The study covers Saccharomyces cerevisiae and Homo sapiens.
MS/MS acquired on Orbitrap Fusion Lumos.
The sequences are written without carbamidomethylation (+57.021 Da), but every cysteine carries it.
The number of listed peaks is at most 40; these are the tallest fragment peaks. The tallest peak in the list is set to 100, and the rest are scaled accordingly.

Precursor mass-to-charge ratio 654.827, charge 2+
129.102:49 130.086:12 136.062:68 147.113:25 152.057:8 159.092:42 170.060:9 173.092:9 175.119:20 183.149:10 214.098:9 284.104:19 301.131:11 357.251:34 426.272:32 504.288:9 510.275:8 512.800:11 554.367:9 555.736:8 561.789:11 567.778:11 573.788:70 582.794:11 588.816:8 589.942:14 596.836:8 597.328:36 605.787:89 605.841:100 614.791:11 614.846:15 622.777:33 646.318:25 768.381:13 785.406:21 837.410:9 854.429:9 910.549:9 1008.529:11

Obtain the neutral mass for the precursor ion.
1307.639 Da, calculated as (m/z − 1.00728) × 2.

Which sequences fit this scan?
WNNNKKS(+79.97)PIK
How sure: 0.99

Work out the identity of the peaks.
{"129.102": "y1-H2O", "130.086": "y1-NH3", "147.113": "y1", "159.092": "immonium W", "284.104": "b2-NH3", "301.131": "b2", "357.251": "y3", "426.272": "y4-H3PO4", "512.800": "y9-H3PO4^2+", "554.367": "y5-H3PO4", "561.789": "y9^2+", "605.841": "parent-H3PO4^2+", "646.318": "parent-NH3^2+", "768.381": "b6-NH3", "785.406": "b6", "854.429": "b7-H3PO4", "910.549": "y8-H3PO4", "1008.529": "y8"}

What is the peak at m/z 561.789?
Identity of m/z 561.789: y9^2+ - the last 9 residues (NNNKKSPIK), charge 2+.